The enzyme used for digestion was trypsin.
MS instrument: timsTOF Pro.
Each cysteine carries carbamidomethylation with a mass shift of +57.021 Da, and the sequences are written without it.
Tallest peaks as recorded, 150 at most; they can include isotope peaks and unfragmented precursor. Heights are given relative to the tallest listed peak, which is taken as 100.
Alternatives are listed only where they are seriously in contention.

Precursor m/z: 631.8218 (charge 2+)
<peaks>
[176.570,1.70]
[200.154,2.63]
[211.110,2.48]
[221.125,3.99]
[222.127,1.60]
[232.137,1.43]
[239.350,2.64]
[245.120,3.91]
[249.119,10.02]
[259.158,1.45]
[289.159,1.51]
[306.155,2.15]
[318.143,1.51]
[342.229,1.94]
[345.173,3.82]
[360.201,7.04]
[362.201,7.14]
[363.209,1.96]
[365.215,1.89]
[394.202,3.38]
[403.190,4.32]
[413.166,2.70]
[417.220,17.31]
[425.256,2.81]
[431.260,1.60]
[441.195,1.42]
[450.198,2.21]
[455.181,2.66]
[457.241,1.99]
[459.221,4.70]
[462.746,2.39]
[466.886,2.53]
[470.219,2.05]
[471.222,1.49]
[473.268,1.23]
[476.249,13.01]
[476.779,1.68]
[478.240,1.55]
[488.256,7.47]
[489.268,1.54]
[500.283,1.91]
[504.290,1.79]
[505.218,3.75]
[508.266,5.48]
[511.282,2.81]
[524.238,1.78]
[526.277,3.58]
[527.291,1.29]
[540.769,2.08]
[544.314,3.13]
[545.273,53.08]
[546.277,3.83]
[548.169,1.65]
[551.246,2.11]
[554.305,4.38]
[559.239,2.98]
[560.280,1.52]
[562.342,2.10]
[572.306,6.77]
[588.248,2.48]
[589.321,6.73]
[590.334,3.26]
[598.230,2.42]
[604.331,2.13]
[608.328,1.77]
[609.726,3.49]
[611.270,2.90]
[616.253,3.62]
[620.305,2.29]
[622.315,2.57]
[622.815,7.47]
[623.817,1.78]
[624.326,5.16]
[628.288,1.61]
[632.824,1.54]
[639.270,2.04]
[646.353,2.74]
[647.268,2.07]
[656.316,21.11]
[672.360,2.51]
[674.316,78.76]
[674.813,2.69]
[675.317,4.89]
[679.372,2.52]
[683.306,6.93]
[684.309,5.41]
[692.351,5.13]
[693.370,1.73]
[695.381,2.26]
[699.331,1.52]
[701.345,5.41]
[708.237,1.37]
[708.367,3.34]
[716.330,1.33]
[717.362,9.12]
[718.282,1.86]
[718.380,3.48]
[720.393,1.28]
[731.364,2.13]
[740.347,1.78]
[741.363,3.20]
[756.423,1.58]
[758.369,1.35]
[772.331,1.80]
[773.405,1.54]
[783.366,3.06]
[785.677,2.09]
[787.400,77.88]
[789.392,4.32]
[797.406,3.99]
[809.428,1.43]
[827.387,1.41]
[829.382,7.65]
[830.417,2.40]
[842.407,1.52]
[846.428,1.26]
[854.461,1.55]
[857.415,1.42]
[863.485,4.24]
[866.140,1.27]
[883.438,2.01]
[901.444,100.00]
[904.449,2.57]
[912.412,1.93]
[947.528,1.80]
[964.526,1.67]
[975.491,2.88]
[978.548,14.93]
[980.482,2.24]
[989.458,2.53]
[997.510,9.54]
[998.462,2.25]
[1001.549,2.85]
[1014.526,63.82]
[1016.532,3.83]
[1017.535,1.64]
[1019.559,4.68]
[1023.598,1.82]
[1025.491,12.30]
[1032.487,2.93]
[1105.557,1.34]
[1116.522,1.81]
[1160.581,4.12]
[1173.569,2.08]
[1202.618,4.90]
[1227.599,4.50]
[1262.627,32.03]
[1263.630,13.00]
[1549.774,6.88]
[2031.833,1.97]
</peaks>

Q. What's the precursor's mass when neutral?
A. First m/z − 1.00728, then × 2: 1261.629 Da.

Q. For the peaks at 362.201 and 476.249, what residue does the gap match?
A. A gap of 114.048 fits asparagine (N), residue mass 114.043.

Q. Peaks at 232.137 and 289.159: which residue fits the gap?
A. With a residue mass of 57.021, glycine (G) matches the gap of 57.022.

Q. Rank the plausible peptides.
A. TFLNLEGAGAGGR
Estimated probability: 99%

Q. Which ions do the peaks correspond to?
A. 221.125 [a2] | 232.137 [y2] | 249.119 [b2] | 289.159 [y3] | 360.201 [y4] | 362.201 [b3] | 394.202 [y9^2+] | 417.220 [y5] | 459.221 [b4-NH3] | 476.249 [b4] | 488.256 [y6] | 545.273 [y7] | 546.277 [y7 iso1] | 572.306 [b5-NH3] | 589.321 [b5] | 622.815 [precursor-H2O^2+] | 656.316 [y8-H2O] | 674.316 [y8] | 675.317 [y8 iso1] | 701.345 [b6-NH3] | 718.380 [b6] | 758.369 [b7-NH3] | 787.400 [y9] | 846.428 [b8] | 883.438 [y10-H2O] | 901.444 [y10] | 997.510 [y11-NH3] | 1014.526 [y11]

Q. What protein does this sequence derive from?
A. Peptide hydrolase (PDIGIT_LOCUS4052, A0A9W4U9T4), residues 220 to 232.

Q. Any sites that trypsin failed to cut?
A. There are none.